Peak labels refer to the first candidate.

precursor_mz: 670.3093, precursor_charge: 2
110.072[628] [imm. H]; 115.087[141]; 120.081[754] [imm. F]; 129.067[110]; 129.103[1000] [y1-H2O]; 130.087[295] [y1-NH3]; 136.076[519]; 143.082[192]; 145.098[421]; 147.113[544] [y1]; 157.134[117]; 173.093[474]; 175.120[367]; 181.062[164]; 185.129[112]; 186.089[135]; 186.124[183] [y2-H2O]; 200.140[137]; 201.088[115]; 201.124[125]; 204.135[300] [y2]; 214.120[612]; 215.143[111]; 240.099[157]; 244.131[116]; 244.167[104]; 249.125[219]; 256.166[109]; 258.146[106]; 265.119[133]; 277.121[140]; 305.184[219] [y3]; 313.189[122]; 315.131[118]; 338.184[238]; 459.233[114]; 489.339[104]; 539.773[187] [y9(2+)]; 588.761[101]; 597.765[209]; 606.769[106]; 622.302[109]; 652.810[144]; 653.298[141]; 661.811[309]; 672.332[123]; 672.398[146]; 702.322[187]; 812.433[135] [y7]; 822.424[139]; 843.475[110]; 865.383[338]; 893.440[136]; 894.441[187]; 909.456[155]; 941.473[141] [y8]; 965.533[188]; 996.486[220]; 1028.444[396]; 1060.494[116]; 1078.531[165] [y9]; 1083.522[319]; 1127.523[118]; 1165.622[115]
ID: NM[Oxidation]HEVNFFTGK, probability 99%
Mods: oxidation on M2
Formula: C59H86N16O18S
Monoisotopic mass: 1338.6027 Da
Error: +1.0 ppm
Explained intensity: 32%
Cleavages seen: 6 of 10
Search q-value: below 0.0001
Order not shown by the fragments: N1-M2, V5-F8

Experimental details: Enzymatic digestion was performed using trypsin. Fragmented by HCD.